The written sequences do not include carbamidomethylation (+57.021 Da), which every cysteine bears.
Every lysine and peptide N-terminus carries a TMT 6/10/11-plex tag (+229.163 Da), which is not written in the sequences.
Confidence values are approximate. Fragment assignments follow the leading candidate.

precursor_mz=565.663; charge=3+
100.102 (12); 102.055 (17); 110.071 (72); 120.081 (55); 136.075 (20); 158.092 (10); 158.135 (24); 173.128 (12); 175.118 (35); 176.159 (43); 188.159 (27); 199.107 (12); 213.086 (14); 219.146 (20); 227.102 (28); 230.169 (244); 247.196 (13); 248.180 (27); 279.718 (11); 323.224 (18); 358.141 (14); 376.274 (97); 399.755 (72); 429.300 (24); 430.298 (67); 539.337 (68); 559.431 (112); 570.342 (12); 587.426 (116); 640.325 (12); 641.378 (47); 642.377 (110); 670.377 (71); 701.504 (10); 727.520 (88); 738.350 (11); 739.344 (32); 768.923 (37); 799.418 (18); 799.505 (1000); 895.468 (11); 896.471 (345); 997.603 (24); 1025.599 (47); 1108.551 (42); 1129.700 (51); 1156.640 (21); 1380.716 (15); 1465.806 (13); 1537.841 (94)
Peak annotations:
* 376.274 = y1 +K
* 539.337 = y2 +Y
* 670.377 = y3 +M
* 799.418 = y4 +E
* 896.471 = y5 +P
* 1108.551 = y7 +PD
* 587.426 = b1 +K
* 799.505 = b3 +PD
* 1025.599 = b5 +PE
* 1156.640 = b6 +M
* 559.431 = a1
* 997.603 = a5
* 199.107 = internal-PE-CO
* 213.086 = internal-PD
* 227.102 = internal-PE
* 358.141 = internal-PEM
* 102.055 = imm. E
* 136.075 = imm. Y
* 230.169 = tag ion
Candidate sequences:
1) KPDPEMYK (confident)
Mods: only the fixed ones
Elemental formula: C69[13C]12H130N13[15N]3O20S
Intensity explained: 68%
Bonds covered: 6 of 7
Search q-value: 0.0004
Protein's organism: Nematostella vectensis
Measured neutral mass: 1693.967 Da

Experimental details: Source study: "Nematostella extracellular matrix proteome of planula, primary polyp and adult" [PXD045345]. The material is from Nematostella vectensis. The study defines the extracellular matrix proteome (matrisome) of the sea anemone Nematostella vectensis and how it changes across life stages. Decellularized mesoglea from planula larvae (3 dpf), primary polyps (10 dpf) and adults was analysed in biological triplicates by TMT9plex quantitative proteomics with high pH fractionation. Sample details: material: decellularized mesoglea (extracellular matrix). Digestion: trypsin. The instrument used was Q Exactive.